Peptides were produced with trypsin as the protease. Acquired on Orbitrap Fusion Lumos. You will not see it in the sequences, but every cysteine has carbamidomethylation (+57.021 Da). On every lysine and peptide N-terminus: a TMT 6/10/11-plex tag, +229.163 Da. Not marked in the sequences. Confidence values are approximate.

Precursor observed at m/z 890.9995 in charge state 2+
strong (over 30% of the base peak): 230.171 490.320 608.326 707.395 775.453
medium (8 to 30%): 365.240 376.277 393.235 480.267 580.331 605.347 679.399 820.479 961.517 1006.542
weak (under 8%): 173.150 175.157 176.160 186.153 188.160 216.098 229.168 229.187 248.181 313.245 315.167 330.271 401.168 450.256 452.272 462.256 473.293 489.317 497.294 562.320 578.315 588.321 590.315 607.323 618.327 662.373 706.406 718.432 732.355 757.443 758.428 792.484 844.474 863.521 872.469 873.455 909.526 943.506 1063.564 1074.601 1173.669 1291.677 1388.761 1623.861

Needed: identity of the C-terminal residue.
That is lysine (K).

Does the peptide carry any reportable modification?
Reportable modification: yes; deamidation on N7.

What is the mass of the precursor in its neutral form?
M = (m/z − 1.00728) × 2 = 1779.984 Da.

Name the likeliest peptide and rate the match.
YSQVLAN(+0.98)GLDNK (very strong)

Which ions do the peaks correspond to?
230.171 → intact tag
608.326 → b3
490.320 → y2
775.453 → y5
707.395 → b4
393.235 → b1
820.479 → b5
480.267 → b2
580.331 → a3
365.240 → a1
679.399 → a4
376.277 → y1
1006.542 → b7
961.517 → y7
605.347 → y3
590.315 → b3-H2O
216.098 → int. SQ
452.272 → a2
1074.601 → y8
473.293 → y2-NH3
315.167 → int. SQV
873.455 → y6-NH3
792.484 → a5
718.432 → y4
462.256 → b2-H2O
1173.669 → y9
1291.677 → b10
401.168 → int. N(+0.98)GLD
758.428 → y5-NH3
757.443 → y5-H2O
1063.564 → b8
872.469 → y6-H2O
943.506 → y7-H2O
588.321 → y3-NH3
1388.761 → y11

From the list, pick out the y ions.
y1, y2, y3, y4, y5, y7, y8, y9 and y11.

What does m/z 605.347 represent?
m/z 605.347 = y3; the last 3 residues (DNK), charge 1+.

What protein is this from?
Small ribosomal subunit protein uS13 (Rps18, P62270), residues 95 to 106; it is shared, with other genes numbering 1.